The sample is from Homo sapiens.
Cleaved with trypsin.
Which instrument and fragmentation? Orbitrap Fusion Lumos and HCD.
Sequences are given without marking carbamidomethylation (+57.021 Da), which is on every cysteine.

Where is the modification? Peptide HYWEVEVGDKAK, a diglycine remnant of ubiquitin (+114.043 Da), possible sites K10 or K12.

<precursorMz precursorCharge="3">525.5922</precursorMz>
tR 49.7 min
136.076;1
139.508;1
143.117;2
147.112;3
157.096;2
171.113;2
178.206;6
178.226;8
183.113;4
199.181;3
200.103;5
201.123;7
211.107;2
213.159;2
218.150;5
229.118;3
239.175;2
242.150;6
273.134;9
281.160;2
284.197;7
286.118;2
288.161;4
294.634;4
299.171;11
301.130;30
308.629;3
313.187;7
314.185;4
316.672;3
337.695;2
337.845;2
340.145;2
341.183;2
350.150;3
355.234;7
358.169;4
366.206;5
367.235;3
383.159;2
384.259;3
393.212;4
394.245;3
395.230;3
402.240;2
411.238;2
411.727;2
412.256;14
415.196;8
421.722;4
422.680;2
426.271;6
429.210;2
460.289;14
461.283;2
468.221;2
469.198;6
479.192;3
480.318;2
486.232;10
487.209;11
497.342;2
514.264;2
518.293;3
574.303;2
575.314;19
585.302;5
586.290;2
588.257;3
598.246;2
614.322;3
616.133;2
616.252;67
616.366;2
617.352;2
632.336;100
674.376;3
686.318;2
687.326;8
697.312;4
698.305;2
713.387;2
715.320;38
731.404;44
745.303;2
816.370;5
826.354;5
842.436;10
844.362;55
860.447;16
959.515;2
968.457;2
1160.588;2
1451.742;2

Putting the modification on K10 matches y1+ at 147.112 and y2+ at 218.150; putting it on K12 does not. K10 is the modified position, so the peptide reads HYWEVEVGDK[GG]AK.

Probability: 0.99
Ion assignments:
y1+ 147.112
y2+ 218.150
y3+ 460.289
y4+ 575.314
y4++ 288.161
y5+ 632.336
y5++ 316.672
y6+ 731.404
y6++ 366.206
y7+ 860.447
y8+ 959.515
b2+ 301.130
b3+ 487.209
b4+ 616.252
b4++ 308.629
b5+ 715.320
b6+ 844.362
y2-NH3+ 201.123
y5-H2O+ 614.322
y6-H2O+ 713.387
y7-H2O+ 842.436
y7-H2O++ 421.722
b3-H2O+ 469.198
b4-H2O+ 598.246
b5-H2O+ 697.312
b6-H2O+ 826.354
a2+ 273.134
a4+ 588.257
a5+ 687.326
a6+ 816.370
int. VG 157.096
int. EV-H2O 211.107
int. EV 229.118
int. K[GG]A 314.185
int. YW 350.150
int. WEV 415.196
int. DK[GG]A 429.210
int. YWE 479.192
int. GDK[GG]A 486.232
int. VGDK[GG] 514.264
immonium Y 136.076